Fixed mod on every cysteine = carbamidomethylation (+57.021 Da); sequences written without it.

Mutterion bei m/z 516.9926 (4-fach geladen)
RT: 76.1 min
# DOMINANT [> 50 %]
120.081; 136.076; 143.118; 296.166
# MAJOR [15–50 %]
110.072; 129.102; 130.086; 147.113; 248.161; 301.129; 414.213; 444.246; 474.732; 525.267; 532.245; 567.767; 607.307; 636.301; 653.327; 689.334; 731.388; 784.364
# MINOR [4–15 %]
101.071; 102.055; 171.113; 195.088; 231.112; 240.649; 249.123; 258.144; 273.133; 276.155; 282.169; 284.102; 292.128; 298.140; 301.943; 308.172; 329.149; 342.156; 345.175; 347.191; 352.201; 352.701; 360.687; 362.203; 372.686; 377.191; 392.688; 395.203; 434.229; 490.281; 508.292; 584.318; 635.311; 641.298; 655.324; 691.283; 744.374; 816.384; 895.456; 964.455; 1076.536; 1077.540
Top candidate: LGHSLM(ox)EFADGFHYPAEK [high, 99%]
Modified residues: oxidation on M6
Formula: C94H133N23O28S
Backbone bonds with an ion: 15 of 17
Observed mass: 2063.941 Da
Explained peaks: 102.055 is Imm-E, 110.072 is Imm-H, 120.081 is Imm-F, 129.102 is y1-H2O, 130.086 is y1-NH3, 136.076 is Imm-Y, 143.118 is a2, 147.113 is y1, 171.113 is b2, 195.088 is internal GH, 258.144 is y2-H2O, 273.133 is internal HY-CO, 276.155 is y2, 298.140 is internal PAE, 301.129 is internal HY, 308.172 is b3, 342.156 is internal GFH, 347.191 is y3, 372.686 is y6++, 377.191 is b4-H2O, 392.688 is b7++, 395.203 is b4, 444.246 is y4, 474.732 is y8++, 490.281 is b5-H2O, 508.292 is b5, 532.245 is y9++, 567.767 is y10++, 607.307 is y5, 641.298 is y11++, 655.324 is b6, 744.374 is y6, 784.364 is b7
Probable co-eluting peptide: GLYHLFYQYNTK [z=3] - 248.161 is y2, 362.203 is y3, 525.267 is y4, 584.318 is b5, 653.327 is y5, 731.388 is b6, 816.384 is y6, 1076.536 is y8

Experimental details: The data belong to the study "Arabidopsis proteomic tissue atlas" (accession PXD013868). The sample was obtained from Arabidopsis thaliana. Sample details: strain: Columbia-0; genotype: wild type. Protein digestion was performed with trypsin. Precursors were fragmented using HCD; instrument: Q Exactive HF.